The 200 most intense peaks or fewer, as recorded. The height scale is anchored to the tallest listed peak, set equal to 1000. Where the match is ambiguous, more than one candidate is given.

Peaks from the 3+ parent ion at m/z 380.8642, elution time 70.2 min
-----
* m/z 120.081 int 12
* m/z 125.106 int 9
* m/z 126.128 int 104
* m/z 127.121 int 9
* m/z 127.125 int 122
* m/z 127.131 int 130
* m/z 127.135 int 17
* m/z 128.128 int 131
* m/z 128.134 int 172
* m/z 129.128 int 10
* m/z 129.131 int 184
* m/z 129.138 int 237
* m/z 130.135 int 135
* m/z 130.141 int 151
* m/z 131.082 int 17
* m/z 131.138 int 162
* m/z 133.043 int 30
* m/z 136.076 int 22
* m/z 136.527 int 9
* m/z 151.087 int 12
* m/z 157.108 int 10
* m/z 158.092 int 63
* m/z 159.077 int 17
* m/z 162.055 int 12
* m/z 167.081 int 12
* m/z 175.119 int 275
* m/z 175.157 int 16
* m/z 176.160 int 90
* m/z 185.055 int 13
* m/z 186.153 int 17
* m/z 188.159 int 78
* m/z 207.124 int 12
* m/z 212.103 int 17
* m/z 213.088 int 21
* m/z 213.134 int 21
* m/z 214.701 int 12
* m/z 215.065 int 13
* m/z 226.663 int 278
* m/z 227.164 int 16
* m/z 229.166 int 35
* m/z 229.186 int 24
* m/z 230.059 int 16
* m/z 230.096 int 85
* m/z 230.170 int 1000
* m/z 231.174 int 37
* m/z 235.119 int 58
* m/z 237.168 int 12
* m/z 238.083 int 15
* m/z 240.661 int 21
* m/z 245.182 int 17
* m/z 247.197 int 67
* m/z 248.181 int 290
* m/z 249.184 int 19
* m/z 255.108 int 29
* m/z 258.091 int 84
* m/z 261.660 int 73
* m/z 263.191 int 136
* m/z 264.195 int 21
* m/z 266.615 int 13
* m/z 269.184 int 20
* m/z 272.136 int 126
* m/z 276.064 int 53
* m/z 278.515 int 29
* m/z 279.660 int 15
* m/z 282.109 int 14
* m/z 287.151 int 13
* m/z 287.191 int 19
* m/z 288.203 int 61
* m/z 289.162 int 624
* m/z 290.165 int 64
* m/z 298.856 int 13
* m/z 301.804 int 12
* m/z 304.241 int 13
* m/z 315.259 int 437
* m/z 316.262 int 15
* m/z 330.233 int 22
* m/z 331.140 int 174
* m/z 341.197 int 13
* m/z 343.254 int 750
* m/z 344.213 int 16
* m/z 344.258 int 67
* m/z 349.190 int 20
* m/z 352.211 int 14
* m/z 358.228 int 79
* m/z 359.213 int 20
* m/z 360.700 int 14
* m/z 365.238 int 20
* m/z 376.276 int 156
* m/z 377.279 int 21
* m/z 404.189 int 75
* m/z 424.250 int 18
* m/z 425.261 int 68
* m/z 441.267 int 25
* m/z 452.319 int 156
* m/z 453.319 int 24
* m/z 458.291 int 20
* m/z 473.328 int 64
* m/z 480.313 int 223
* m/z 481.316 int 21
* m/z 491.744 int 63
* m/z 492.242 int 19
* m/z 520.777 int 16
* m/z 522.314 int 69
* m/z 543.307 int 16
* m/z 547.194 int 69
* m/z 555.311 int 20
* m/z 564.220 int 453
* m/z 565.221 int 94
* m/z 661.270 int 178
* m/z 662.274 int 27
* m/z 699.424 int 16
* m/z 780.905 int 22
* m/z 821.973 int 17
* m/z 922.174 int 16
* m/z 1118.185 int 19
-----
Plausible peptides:
* [+229.1629]-LHPC[+57.0215]DNR: 99%
PTMs: a TMT 6/10/11-plex tag on the N-terminus and carbamidomethylation on C4
Molecular formula: C44[13C]4H78N15[15N]O14S
Calculated mass: 1139.5709 Da
Precursor mass error: -0.1 ppm
Intensity explained: 73%
Backbone bonds with an ion: 6 of 6
Protein's organism: Homo sapiens
Neutral mass: 1139.571 Da
Ion assignments:
- reporter ion, 126.13
- reporter ion, 127.12
- reporter ion, 127.13
- reporter ion, 127.13
- reporter ion, 127.14
- reporter ion, 128.13
- reporter ion, 128.13
- reporter ion, 129.13
- reporter ion, 129.13
- reporter ion, 129.14
- reporter ion, 130.14
- reporter ion, 130.14
- reporter ion, 131.14
- imm. C(cam), 133.04
- y1-H2O, 157.11
- y1-NH3, 158.09
- y1, 175.12
- internal-HP-CO, 207.12
- internal-PC[+57.0215]-CO, 230.10
- cleaved tag, 230.17
- cleaved tag isotope, 231.17
- internal-HP, 235.12
- b2++, 240.66
- internal-PC[+57.0215], 258.09
- y2-NH3, 272.14
- internal-C[+57.0215]D, 276.06
- y2, 289.16
- y2 isotope, 290.17
- a1, 315.26
- a1 isotope, 316.26
- y5++, 331.14
- b1, 343.25
- b1 isotope, 344.26
- y3, 404.19
- a2, 452.32
- a2 isotope, 453.32
- b2, 480.31
- b2 isotope, 481.32
- y4-NH3, 547.19
- y4, 564.22
- y4 isotope, 565.22
- y5, 661.27
- y5 isotope, 662.27

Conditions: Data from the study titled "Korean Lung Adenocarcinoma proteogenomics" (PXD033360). The sample material stems from Homo sapiens. The proteins were cleaved with trypsin. For these measurements the instrument was Q Exactive and fragmentation was done by HCD.